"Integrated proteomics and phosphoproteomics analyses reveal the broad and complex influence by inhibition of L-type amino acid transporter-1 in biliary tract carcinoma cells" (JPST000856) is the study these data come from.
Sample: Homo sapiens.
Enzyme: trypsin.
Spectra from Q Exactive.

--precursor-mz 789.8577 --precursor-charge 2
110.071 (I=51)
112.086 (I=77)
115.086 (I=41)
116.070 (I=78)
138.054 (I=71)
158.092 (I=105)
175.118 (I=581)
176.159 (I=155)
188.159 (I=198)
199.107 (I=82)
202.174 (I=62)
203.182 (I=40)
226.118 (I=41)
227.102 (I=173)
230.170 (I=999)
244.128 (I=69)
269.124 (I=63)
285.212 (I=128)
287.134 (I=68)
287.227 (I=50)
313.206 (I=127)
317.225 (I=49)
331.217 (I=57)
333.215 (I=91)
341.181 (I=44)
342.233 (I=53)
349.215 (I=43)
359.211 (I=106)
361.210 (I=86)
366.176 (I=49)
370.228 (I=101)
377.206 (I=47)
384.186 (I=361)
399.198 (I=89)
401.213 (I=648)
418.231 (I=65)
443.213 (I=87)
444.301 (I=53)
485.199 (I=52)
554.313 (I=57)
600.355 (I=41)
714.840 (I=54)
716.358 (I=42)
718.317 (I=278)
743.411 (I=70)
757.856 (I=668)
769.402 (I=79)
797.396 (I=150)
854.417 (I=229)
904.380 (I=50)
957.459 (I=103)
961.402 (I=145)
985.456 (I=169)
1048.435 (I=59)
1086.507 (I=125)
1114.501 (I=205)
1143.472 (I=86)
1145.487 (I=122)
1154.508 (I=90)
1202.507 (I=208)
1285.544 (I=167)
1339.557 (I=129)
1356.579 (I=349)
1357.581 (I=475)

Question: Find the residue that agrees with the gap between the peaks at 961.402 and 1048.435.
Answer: It works out to 87.033, which fits serine (S) (residue mass 87.032).

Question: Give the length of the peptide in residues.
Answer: Residue count: 13.

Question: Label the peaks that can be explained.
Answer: y1 +R 175.118 | y3 +PE 401.213 | y6 +GME 718.317 | y8 +GE 904.380 | y9 +G 961.402 | y10 +S 1048.435 | y11 +P 1145.487 | y12 +G 1202.507 | b1 +[TMT6plex]-M[Oxidation] 377.206 | y1-NH3 158.092 | y2-NH3 287.134 | y3-NH3 384.186 | b2-CH4SO 370.228 | b4-CH4SO 554.313 | b7-CH4SO 797.396 | b8-CH4SO 854.417 | b9-CH4SO 985.456 | b10-CH4SO 1114.501 | p-CH4SO^2 757.856 | internal PSGGEG 485.199 | R-NH3 immonium 112.086 | cleaved tag 230.170

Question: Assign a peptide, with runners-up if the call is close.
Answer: [TMT6plex]-M[Oxidation]GPSGGEGMEPER (0.99)